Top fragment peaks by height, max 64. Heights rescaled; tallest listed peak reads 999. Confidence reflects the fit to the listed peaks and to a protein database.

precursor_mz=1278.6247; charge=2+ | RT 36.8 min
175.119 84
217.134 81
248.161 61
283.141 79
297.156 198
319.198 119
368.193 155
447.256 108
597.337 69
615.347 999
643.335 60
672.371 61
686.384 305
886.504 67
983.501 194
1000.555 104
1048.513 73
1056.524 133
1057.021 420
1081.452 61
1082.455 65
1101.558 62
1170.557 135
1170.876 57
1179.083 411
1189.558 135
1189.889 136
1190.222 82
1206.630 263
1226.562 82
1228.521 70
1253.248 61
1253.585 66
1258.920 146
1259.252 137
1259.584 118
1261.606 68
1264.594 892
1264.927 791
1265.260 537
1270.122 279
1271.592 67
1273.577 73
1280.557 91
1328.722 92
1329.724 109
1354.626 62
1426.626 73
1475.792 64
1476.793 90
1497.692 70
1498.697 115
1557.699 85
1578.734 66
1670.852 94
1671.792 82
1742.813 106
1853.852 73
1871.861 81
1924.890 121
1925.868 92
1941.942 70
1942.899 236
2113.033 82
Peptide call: EAPFPNAC[Carbamidomethyl]H[Carbamidomethyl]FSQINSLAPAQATK, 25%; or [Carbamidomethyl]-EAPFPNAC[Carbamidomethyl]HFSQINSLAPAQATK, 10%
Explained peaks, assuming the first:
615.347,y6
686.384,y7
1270.122,precursor-17(2+)
297.156,PAQ internal
368.193,APAQ internal
1056.524,y19(2+)
1924.890,b17-17
319.198,y3
1329.724,y13+i
447.256,y4
1000.555,y10
1328.722,y13
1476.793,y14+i
283.141,PNA internal
1853.852,b16-17
1228.521,b10
597.337,y6-18
886.504,y9
1082.455,b9+i
1475.792,y14
248.161,y2
1081.452,b9

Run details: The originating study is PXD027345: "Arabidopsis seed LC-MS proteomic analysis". Species of origin: Arabidopsis thaliana. Sample details: strain: Columbia-0; material: germinating seeds; genotype: wild type; extract: total protein, chloroform/methanol precipitation, tryptic digest. Protease for the digest: trypsin. MS2 spectra: HCD, acquired on Q Exactive HF.